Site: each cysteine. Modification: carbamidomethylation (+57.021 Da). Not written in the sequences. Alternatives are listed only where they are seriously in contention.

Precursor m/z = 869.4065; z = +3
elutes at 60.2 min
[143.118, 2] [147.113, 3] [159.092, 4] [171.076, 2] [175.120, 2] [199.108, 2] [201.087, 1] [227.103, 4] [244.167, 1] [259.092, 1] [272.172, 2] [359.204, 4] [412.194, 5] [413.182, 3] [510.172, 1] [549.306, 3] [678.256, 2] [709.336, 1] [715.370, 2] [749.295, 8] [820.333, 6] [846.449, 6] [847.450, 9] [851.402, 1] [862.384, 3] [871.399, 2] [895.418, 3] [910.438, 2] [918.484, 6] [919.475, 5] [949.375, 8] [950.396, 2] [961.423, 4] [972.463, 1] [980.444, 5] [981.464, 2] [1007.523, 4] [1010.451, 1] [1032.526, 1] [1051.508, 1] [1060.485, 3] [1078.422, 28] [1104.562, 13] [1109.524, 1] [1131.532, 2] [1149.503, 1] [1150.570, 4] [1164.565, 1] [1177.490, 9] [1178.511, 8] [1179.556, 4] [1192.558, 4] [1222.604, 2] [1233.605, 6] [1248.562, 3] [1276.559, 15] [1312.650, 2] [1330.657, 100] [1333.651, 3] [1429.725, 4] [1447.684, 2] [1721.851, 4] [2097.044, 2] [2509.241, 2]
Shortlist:
  DRAS[Phospho]PAAAEEVVPEWASCLKSPR - highly likely
Modifications: phosphorylation on S4
Calculated monoisotopic mass: 2605.1996 Da
Precursor error: -0.7 ppm
Matched intensity: 75%
Protein: Synaptopodin (SYNPO, Q8N3V7)
Location: 682-704
Taxon: Homo sapiens
Order not shown by the fragments: D1-S4, P5-A6, S17-K20
Annotated peaks:
mz,ion
159.09,immonium W
175.12,y1+
199.11,int. PE-CO
201.09,int. AE
227.10,int. PE
259.09,int. EE
272.17,y2+
359.20,y3+
412.19,b4-H3PO4+
413.18,int. PEW
510.17,b4+
678.26,b6+
715.37,y12++
749.30,b7+
820.33,b8+
847.45,y7+
851.40,b9-H3PO4+
918.48,y8+
949.38,b9+
980.44,b10-H3PO4+
1078.42,b10+
1104.56,y9+
1149.50,a11+
1177.49,b11+
1233.61,y10+
1248.56,a12+
1276.56,b12+
1312.65,y11-H2O+
1330.66,y11+
1429.73,y12+
2097.04,y19+

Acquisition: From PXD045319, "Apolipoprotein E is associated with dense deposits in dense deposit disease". Taxon: Homo sapiens. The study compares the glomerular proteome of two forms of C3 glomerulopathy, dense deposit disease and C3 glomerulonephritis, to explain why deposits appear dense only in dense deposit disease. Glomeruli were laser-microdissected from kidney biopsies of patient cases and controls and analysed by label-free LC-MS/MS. Recorded for this sample: material: laser-microdissected glomeruli (FFPE kidney biopsy); clinical group: C3 glomerulonephritis. The digest was prepared with trypsin.